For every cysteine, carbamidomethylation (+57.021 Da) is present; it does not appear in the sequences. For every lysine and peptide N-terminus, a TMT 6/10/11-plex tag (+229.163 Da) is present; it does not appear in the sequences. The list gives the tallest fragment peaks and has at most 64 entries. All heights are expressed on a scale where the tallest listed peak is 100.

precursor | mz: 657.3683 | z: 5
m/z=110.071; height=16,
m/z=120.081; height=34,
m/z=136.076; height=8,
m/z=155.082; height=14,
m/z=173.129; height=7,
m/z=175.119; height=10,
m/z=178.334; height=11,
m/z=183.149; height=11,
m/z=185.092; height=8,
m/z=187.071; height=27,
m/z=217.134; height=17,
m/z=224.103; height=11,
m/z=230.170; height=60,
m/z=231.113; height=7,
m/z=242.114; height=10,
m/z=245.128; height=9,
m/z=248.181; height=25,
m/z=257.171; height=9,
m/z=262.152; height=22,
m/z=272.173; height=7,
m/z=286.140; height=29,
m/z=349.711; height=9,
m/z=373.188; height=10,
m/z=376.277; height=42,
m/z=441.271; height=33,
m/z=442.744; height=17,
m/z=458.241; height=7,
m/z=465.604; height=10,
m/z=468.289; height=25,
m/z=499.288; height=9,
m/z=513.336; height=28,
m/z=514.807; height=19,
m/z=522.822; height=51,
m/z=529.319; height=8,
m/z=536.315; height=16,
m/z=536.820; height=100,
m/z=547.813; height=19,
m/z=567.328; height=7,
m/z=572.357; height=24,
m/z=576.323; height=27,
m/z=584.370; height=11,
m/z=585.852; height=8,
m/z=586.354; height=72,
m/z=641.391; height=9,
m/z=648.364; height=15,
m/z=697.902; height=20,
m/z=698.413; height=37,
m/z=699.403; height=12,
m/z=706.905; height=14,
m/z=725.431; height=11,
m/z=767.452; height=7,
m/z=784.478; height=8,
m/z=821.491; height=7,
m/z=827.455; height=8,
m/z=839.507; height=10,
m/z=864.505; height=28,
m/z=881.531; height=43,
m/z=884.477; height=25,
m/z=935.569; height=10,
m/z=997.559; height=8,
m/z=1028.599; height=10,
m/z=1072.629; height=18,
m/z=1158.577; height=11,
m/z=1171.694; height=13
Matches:
1. YKGQHVPGSPFQFTVGPLGEGGAHK	firm
Mods: only the fixed ones | Elemental formula: C143[13C]12H235N36[15N]3O39 | Theoretical neutral mass: 3281.7918 Da | Mass error: +4.1 ppm | Explained intensity: 61% | Bonds covered: 14 of 24 | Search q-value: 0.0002 | Neutral mass: 3281.805 Da
Assignments:
m/z=110.071; height=16; label=immonium H,
m/z=120.081; height=34; label=immonium F,
m/z=136.076; height=8; label=immonium Y,
m/z=155.082; height=14; label=internal PG,
m/z=173.129; height=7; label=?,
m/z=175.119; height=10; label=?,
m/z=178.334; height=11; label=?,
m/z=183.149; height=11; label=?,
m/z=185.092; height=8; label=internal SP,
m/z=187.071; height=27; label=internal GE,
m/z=217.134; height=17; label=internal PF-28,
m/z=224.103; height=11; label=internal PGS-18,
m/z=230.170; height=60; label=whole tag,
m/z=231.113; height=7; label=?,
m/z=242.114; height=10; label=internal PGS,
m/z=245.128; height=9; label=internal PF,
m/z=248.181; height=25; label=?,
m/z=257.171; height=9; label=y(2)^2+,
m/z=262.152; height=22; label=?,
m/z=272.173; height=7; label=?,
m/z=286.140; height=29; label=?,
m/z=349.711; height=9; label=y(5)^2+,
m/z=373.188; height=10; label=internal PFQ,
m/z=376.277; height=42; label=y(1),
m/z=441.271; height=33; label=?,
m/z=442.744; height=17; label=y(7)^2+,
m/z=458.241; height=7; label=?,
m/z=465.604; height=10; label=?,
m/z=468.289; height=25; label=b(4)^2+,
m/z=499.288; height=9; label=y(8)^2+,
m/z=513.336; height=28; label=y(2),
m/z=514.807; height=19; label=?,
m/z=522.822; height=51; label=?,
m/z=529.319; height=8; label=?,
m/z=536.315; height=16; label=?,
m/z=536.820; height=100; label=b(5)^2+,
m/z=547.813; height=19; label=y(9)^2+,
m/z=567.328; height=7; label=?,
m/z=572.357; height=24; label=?,
m/z=576.323; height=27; label=y(10)^2+,
m/z=584.370; height=11; label=y(3),
m/z=585.852; height=8; label=?,
m/z=586.354; height=72; label=b(6)^2+,
m/z=641.391; height=9; label=y(4),
m/z=648.364; height=15; label=?,
m/z=697.902; height=20; label=b(9)-18^2+,
m/z=698.413; height=37; label=y(5),
m/z=699.403; height=12; label=?,
m/z=706.905; height=14; label=b(9)^2+,
m/z=725.431; height=11; label=?,
m/z=767.452; height=7; label=?,
m/z=784.478; height=8; label=?,
m/z=821.491; height=7; label=?,
m/z=827.455; height=8; label=y(6),
m/z=839.507; height=10; label=?,
m/z=864.505; height=28; label=?,
m/z=881.531; height=43; label=?,
m/z=884.477; height=25; label=y(7),
m/z=935.569; height=10; label=b(4),
m/z=997.559; height=8; label=y(8),
m/z=1028.599; height=10; label=?,
m/z=1072.629; height=18; label=b(5),
m/z=1158.577; height=11; label=?,
m/z=1171.694; height=13; label=b(6)

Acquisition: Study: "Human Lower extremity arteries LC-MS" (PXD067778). The biological source of the sample is Homo sapiens. Experimental condition: material: lower extremity artery. Proteins were cut into peptides with trypsin. The spectra come from TripleTOF 5600, and fragmentation was by HCD.